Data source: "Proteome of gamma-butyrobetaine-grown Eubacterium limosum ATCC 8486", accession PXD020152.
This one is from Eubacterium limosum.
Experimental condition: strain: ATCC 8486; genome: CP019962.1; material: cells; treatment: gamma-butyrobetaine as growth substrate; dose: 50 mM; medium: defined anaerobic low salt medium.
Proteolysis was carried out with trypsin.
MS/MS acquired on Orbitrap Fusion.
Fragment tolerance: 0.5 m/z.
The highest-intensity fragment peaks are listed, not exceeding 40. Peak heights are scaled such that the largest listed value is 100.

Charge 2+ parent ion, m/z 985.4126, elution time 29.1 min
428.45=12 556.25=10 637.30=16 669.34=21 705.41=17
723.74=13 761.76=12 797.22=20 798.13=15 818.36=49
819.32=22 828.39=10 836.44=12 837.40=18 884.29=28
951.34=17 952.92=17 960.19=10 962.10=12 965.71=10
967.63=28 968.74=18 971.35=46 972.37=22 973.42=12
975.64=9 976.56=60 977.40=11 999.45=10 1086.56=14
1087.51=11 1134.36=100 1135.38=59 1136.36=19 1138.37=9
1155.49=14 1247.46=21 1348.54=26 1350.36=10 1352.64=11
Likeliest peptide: DTYEITIYSSC[+57.0215]C[+57.0215]NTDK
ID confidence: 0.90
Modified residues: carbamidomethylation on C11 and carbamidomethylation on C12
Monoisotopic mass: 1968.8081 Da
Mass error: +1.3 ppm
Intensity explained: 64%
Bonds covered: 7 of 15
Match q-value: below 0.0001
Source protein: choloylglycine hydrolase (B2M23_16225, A0AAC9QWC4)
Order taken from the database: D1-I5, C12-K16
Annotation: {"y5": 637.30, "b6-H2O": 705.41, "y6": 797.22, "b7-H2O": 818.36, "b7-H2O iso1": 819.32, "b7": 836.44, "y7": 884.29, "y8": 971.35, "y8 iso1": 972.37, "precursor-H2O^2+": 976.56, "b8": 999.45, "b9": 1086.56, "b9 iso1": 1087.51, "y9": 1134.36, "y9 iso1": 1135.38, "b10-H2O": 1155.49, "y10": 1247.46, "y11": 1348.54}